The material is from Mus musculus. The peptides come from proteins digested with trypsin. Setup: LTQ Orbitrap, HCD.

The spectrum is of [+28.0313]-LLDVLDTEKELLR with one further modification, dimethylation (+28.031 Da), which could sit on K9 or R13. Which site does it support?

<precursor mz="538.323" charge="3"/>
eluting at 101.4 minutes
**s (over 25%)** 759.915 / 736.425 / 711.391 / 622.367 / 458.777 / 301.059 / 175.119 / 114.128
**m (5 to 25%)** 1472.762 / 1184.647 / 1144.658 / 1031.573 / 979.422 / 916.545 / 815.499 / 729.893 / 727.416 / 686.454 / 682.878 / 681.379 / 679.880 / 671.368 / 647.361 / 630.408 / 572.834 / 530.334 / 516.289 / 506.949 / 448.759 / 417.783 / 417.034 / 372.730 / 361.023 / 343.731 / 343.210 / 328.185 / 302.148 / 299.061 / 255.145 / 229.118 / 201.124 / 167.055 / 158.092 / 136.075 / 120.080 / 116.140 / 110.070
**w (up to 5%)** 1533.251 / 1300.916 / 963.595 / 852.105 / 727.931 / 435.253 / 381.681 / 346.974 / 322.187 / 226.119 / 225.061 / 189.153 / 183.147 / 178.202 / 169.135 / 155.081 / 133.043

Site: K9. Peptide: [+28.0313]-LLDVLDTEK[+28.0313]ELLR. ion(s): y1 at 175.119 and y4 at 530.334 | fits: K9 | does not fit: R13.

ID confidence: very likely, 90%
Fragment assignments:
| m/z | ion |
|---|---|
| 114.128 | a1 |
| 736.425 | y12(2+) |
| 175.119 | y1 |
| 622.367 | y10(2+) |
| 458.777 | y7(2+) |
| 1031.573 | y8 |
| 1144.658 | y9 |
| 679.880 | y11(2+) |
| 916.545 | y7 |
| 328.185 | int. LDV |
| 229.118 | int. LD |
| 516.289 | y8(2+) |
| 572.834 | y9(2+) |
| 727.416 | y12-18(2+) |
| 158.092 | y1-17 |
| 815.499 | y6 |
| 343.731 | y5(2+) |
| 686.454 | y5 |
| 201.124 | int. LD-28 |
| 530.334 | y4 |
| 671.368 | y11-17(2+) |